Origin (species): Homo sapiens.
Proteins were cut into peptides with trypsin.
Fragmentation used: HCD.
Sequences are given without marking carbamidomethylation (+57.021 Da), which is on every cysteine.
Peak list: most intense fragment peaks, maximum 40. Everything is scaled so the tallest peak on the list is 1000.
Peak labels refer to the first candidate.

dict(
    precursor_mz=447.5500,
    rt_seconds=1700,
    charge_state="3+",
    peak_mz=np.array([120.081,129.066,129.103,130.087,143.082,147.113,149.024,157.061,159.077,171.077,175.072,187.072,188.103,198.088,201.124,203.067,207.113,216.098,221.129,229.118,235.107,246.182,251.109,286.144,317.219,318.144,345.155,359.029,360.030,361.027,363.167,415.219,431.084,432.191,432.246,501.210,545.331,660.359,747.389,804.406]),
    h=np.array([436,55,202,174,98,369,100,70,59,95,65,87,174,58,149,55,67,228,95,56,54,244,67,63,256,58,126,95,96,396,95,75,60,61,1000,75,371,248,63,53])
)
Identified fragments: 147.11: y1, 246.18: y2, 317.22: y3, 432.25: y4, 545.33: y5, 660.36: y6, 747.39: y7, 804.41: y8, 216.10: b2, 363.17: b3, 129.10: y1-H2O, 130.09: y1-NH3, 415.22: y4-NH3, 198.09: b2-H2O, 345.16: b3-H2O, 432.19: b4-H2O, 188.10: a2, 157.06: int(SS-H2O), 159.08: int(N(+0.98)A-CO), 175.07: int(SS), 187.07: int(N(+0.98)A), 201.12: int(DL-CO), 203.07: int(SD), 207.11: int(FS-CO), 229.12: int(DL), 235.11: int(FS), 120.08: immonium F
Peptide call: NTFSSGSDLN(+0.98)AVK [secure, 99%]
Modifications: deamidation on N10
Formula: C56H89N15O23
Precursor error: +1.9 ppm
Bond coverage: 10 of 12
Measured neutral mass: 1339.628 Da